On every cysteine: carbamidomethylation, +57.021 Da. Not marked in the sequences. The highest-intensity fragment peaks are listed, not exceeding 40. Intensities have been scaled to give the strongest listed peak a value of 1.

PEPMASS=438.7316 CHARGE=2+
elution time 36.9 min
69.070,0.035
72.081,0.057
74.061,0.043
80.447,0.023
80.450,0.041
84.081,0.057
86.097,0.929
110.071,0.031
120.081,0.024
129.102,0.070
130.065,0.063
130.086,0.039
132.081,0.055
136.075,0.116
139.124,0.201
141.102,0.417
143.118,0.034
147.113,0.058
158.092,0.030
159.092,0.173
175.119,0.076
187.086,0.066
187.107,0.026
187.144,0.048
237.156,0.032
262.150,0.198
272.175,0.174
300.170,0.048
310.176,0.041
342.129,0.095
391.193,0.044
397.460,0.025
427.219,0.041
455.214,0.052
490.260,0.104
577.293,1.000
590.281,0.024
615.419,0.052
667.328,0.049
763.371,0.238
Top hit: IWSVESR
Estimated probability: 99%
Theoretical neutral mass: 875.4501 Da | Share of listed intensity explained: 63% | Cleavages seen: 6 of 6 | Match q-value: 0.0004 | Measured neutral mass: 875.449 Da | Order not shown by the fragments: none
Ion assignments: y5 = 577.293, imm. L/I = 86.097, y6 = 763.371, y2 = 262.150, a2 = 272.175, imm. W = 159.092, y4 = 490.260, y1 = 175.119, imm. V = 72.081, b2 = 300.170, y3 = 391.193, y1-NH3 = 158.092, internal-SV = 187.107

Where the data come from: Sampled organism(s): Schistosoma mansoni. Sample conditions: material: esophageal fragment of adult worm; time: adult, 45 days after mouse infection. Proteins were subjected to digestion with trypsin. Acquisition was done on Q Exactive HF.